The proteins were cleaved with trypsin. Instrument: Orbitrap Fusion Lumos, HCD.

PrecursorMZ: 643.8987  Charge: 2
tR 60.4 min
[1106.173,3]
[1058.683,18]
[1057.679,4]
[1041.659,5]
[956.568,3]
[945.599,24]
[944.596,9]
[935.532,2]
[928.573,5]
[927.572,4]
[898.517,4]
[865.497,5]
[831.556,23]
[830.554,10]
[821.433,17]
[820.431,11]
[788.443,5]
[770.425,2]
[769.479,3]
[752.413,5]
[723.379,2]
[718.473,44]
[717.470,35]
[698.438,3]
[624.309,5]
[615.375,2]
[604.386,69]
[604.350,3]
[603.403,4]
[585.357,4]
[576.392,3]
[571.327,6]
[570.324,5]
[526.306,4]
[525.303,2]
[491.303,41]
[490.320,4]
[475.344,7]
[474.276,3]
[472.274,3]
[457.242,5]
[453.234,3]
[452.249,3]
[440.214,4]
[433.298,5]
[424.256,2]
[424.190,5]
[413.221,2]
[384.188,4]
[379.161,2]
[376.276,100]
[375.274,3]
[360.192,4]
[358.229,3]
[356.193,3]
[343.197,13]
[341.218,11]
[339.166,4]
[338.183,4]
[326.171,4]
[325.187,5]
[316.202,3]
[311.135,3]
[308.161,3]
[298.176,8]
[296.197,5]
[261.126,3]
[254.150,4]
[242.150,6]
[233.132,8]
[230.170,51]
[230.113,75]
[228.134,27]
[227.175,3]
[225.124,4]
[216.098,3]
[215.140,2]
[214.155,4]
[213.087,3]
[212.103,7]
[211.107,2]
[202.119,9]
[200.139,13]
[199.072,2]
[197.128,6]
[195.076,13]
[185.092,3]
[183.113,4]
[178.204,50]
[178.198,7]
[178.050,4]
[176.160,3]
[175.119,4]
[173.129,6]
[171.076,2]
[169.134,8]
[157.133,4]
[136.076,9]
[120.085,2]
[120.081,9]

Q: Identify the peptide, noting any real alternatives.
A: TQLNLLLDK[+229.1629]
Assignment confidence: confident
Other contenders: -

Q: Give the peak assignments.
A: 200.139 is LN-CO internal, 202.119 is a2, 212.103 is b2-H2O, 213.087 is b2-NH3, 214.155 is QL-CO internal, 227.175 is LL internal, 228.134 is LN internal, 230.113 is b2, 230.170 is whole tag, 242.150 is QL internal, 325.187 is b3-H2O, 326.171 is b3-NH3, 341.218 is LNL internal, 343.197 is b3, 356.193 is QLN internal, 376.276 is y1, 440.214 is b4-NH3, 457.242 is b4, 474.276 is y2-NH3, 491.303 is y2, 570.324 is b5, 604.386 is y3, 717.470 is y4, 830.554 is y5, 927.572 is y6-NH3, 944.596 is y6, 1057.679 is y7

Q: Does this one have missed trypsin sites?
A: No missed sites.

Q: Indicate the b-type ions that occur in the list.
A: b2, b3, b4 and b5.

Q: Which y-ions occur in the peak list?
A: y1, y2, y3, y4, y5, y6 and y7.